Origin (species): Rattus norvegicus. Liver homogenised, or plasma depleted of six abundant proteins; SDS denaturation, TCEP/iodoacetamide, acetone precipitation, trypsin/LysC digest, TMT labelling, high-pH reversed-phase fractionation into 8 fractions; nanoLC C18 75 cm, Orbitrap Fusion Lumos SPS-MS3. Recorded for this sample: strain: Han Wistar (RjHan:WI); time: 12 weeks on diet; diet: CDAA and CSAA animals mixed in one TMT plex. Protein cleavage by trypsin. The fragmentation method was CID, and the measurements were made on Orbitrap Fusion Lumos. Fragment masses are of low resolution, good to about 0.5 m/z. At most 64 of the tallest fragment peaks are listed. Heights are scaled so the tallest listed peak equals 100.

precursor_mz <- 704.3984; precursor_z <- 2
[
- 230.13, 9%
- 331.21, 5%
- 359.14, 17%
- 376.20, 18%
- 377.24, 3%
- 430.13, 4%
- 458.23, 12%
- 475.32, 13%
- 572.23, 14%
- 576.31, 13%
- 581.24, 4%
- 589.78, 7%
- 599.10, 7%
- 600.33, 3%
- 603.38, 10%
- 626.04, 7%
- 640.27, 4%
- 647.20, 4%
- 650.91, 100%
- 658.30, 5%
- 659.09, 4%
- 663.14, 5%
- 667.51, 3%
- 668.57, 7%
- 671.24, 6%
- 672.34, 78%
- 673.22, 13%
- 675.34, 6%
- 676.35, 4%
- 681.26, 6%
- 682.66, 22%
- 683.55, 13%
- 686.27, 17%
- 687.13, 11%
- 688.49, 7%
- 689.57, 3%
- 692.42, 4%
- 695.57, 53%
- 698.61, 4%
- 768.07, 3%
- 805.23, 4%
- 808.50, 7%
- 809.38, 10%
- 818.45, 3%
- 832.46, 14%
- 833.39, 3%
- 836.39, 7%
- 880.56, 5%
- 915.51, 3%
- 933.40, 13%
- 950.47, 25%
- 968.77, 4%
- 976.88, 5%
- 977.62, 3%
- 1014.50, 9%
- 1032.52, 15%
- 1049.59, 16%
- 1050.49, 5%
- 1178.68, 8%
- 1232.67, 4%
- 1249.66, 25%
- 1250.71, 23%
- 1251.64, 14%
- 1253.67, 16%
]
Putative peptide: [TMT6plex]-EVNEMTVK[TMT6plex] (prob. 98%)
Calculated monoisotopic mass: 1406.7845 Da; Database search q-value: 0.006; Neutral mass: 1406.782 Da
Fragment ions: a1 = 331.21, b1 = 359.14, y1 = 376.20, y1 iso1 = 377.24, b2 = 458.23, y2 = 475.32, b3 = 572.23, y3 = 576.31, p-H2O++ = 695.57, y5-H2O = 818.45, b5 = 832.46, b5 iso1 = 833.39, y5 = 836.39, b6-H2O = 915.51, b6 = 933.40, y6 = 950.47, b7-H2O = 1014.50, b7 = 1032.52, y7 = 1049.59, y7 iso1 = 1050.49